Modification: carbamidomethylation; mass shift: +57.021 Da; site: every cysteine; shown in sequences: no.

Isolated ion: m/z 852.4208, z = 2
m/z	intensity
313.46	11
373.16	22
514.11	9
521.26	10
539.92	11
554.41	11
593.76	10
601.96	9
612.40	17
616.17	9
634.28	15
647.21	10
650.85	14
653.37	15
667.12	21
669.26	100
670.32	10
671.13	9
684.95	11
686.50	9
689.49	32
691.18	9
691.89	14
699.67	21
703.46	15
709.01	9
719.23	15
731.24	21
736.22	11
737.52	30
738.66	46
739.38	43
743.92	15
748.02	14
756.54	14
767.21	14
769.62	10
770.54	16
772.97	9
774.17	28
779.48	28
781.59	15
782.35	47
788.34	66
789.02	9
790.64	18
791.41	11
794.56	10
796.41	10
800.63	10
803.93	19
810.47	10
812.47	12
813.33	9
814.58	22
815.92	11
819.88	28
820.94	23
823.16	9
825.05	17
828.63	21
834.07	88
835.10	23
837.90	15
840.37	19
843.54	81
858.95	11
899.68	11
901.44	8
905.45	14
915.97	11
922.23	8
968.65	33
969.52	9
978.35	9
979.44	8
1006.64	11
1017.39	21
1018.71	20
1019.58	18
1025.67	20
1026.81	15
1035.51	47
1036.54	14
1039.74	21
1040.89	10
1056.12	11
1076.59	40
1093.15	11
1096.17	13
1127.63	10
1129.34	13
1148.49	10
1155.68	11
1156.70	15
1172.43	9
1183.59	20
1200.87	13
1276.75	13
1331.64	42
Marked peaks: 373.16 is y(3)+ +PEK, 669.26 is y(6)+ +PQA, 782.35 is y(7)+ +I, 968.65 is y(9)+ +GE, 1039.74 is y(10)+ +A, 1183.59 is y(12)+ +GS, 739.38 is y(14)++ +M[+15.9949]M[+15.9949], 521.26 is b(4)+, 736.22 is b(7)+ +GSA, 1035.51 is b(10)+ +GEI, 1331.64 is b(13)+ +PQA, 647.21 is b(6)-H2O+, 1017.39 is b(10)-H2O+, 843.54 is prec-H2O++, 670.32 is y(6)+ iso1, 969.52 is y(9)+ iso1, 1036.54 is b(10)+ iso1, 1040.89 is y(10)+ iso1
Proposed peptide: LLM[+15.9949]M[+15.9949]GSAGEIPQAPEK (highly likely, 90%)
PTMs: oxidation on M3 and oxidation on M4
Molecular formula: C72H122N18O25S2
Precursor mass error: +0.0 ppm
Intensity explained: 29%
Backbone bonds with an ion: 7 of 15
Protein match: ubiquitinyl hydrolase 1 (KP509_34G025000, A0A8T2QJ47)
Species: Ceratopteris richardii
Precursor neutral mass: 1702.827 Da
Stretches of unproven order: G5-S6, G8-E9, P11-A13, P14-K16

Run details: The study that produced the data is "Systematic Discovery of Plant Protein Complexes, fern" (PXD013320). The biological material was derived from Ceratopteris richardii. Conditions of this sample: run type: fraction series; material: frond extract; extract: native extract, size exclusion chromatography. Digest: trypsin. Which instrument? Orbitrap Fusion. Fragment m/z values are accurate only to about 0.5.